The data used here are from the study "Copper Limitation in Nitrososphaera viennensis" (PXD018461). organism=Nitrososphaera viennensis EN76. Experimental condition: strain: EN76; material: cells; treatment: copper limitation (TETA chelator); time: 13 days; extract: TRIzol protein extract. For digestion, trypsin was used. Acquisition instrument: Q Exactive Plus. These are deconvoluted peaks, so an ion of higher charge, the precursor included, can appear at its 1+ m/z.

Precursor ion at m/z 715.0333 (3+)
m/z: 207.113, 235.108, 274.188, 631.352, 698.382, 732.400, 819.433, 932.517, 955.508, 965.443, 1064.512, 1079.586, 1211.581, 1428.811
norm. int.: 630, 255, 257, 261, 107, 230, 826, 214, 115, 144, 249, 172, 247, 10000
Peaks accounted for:
* 207.113 = a2
* 235.108 = b2
* 631.352 = y5
* 732.400 = y6
* 819.433 = y7
* 932.517 = y8
* 965.443 = b8
* 1064.512 = b9
* 1079.586 = y9
* 1211.581 = b10
Best hit: AYEQMVKDVFLSTAQERK (0.90)
Modified residues: none
Molecular formula: C94H151N25O30S
Calculated monoisotopic mass: 2142.0779 Da
Precursor error: +0.1 ppm
Share of listed intensity explained: 24%
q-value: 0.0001
Protein match: Putative glucosamine-1-phosphate N-acetyltransferase (NVIE_006810, A0A060HMT9)
Taxon: Nitrososphaera viennensis